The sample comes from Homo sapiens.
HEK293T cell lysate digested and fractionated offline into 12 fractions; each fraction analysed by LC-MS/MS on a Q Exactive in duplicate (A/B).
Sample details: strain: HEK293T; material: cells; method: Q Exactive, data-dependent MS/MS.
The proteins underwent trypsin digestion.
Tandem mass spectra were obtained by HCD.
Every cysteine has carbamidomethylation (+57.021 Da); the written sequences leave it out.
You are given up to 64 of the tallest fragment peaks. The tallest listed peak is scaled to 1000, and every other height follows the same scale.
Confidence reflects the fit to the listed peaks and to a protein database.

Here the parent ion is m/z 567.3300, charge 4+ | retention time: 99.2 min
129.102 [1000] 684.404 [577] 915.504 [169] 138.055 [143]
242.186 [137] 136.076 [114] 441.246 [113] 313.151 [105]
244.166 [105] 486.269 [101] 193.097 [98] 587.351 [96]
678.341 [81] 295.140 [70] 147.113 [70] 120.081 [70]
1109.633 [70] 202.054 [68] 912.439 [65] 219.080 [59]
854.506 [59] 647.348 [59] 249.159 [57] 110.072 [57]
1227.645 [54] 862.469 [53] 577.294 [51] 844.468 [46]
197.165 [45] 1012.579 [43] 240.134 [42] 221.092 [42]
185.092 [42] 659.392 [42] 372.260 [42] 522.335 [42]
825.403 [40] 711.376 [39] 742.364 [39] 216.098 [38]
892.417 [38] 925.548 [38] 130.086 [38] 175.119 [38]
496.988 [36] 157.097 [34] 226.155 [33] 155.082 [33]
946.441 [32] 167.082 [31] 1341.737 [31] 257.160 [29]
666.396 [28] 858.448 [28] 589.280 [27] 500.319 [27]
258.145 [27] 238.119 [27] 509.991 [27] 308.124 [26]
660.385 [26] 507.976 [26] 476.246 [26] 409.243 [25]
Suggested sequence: LKPPTLIHGQ(+0.98)APSAGLPSQKPK (65%); else LKPPTLIHGQAPSAGLPSQKPK with an M+1 precursor (30%)
From protein: Ran-binding protein 3 (RANBP3, Q9H6Z4)
Observed mass: 2265.291 Da
Assignments, taking the likeliest candidate:
ion	m/z
H immonium	110.072
y1-18	129.102
y1-17	130.086
y1	147.113
int. SAG	216.098
y2-18	226.155
b2	242.186
y2	244.166
int. PSQ-18	295.140
int. PSQ	313.151
y3	372.260
int. PPTL	409.243
int. PSQK	441.246
y4	500.319
y5	587.351
int. PPTLIH	659.392
y6-18	666.396
y6	684.404
y8	854.506
y9	925.548
y10	1012.579
y11	1109.633